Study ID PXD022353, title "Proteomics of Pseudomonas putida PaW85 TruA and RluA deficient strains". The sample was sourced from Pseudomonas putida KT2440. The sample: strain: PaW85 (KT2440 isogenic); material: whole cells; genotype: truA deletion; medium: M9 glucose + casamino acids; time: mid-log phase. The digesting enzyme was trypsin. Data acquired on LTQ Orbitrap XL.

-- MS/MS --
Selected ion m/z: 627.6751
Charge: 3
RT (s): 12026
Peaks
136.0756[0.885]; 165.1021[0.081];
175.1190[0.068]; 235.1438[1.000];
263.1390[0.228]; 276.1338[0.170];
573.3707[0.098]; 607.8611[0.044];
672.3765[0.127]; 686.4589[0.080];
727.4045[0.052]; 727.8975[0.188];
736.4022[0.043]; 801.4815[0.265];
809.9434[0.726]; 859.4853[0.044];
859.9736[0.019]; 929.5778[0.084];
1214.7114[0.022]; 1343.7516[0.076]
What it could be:
1. YVFQEGDLKDLSVLVR, probability 0.99
PTMs: none
Elemental formula: C86H137N21O26
Backbone bonds with an ion: 10 of 15
Source protein: Histidine-specific outer membrane porin D (opdC, Q88PP9)
Protein positions: 396-411
Order taken from the database: G6-L8, S12-V15
Interpreted peaks:
m/z 136.0756: Imm-Y
m/z 175.1190: y1
m/z 235.1438: a2
m/z 263.1390: b2
m/z 276.1338: int(FQ)
m/z 573.3707: y5
m/z 607.8611: y11^2
m/z 672.3765: y12^2
m/z 686.4589: y6
m/z 727.4045: y13-H2O^2
m/z 727.8975: y13-NH3^2
m/z 736.4022: y13^2
m/z 801.4815: y7
m/z 809.9434: y14^2
m/z 859.4853: y15^2
m/z 929.5778: y8
m/z 1214.7114: y11
m/z 1343.7516: y12